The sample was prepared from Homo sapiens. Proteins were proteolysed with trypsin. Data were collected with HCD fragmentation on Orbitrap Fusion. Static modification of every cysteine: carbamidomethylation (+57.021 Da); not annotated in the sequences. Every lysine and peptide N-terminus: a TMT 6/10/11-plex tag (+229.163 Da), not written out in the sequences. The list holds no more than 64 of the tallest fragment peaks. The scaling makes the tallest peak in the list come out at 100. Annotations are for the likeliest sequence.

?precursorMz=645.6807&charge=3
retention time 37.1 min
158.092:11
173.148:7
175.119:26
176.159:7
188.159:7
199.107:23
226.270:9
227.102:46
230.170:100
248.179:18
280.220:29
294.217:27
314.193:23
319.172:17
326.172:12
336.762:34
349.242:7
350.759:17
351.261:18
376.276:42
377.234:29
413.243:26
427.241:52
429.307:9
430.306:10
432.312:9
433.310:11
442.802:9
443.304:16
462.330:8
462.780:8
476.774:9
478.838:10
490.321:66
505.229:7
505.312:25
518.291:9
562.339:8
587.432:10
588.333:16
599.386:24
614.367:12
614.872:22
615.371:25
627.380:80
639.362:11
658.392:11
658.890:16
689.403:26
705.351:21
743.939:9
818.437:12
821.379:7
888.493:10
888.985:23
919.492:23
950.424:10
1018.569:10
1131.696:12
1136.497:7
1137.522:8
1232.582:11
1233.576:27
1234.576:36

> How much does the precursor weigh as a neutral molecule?
1934.020 Da, found by subtracting 1.00728 from the m/z and multiplying the difference by 3.

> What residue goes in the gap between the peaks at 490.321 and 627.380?
The residue mass of histidine (H) is 137.059, which matches the gap of 137.059.

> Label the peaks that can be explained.
m/z 230.170: cleaved tag
m/z 314.193: b_3^2
m/z 326.172: int. PEV
m/z 349.242: a_1
m/z 376.276: y_1
m/z 377.234: b_1
m/z 427.241: b_5^2
m/z 462.330: a_2
m/z 476.774: b_6^2
m/z 490.321: b_2
m/z 505.312: y_2
m/z 518.291: b_7-H2O^2
m/z 599.386: a_3
m/z 627.380: b_3
m/z 689.403: y_4-CH4SO
m/z 818.437: y_5-CH4SO
m/z 919.492: y_6-CH4SO

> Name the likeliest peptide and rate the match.
FLHPEVTETM[+15.9949]EK
P(correct): 99%
Also possible: none in contention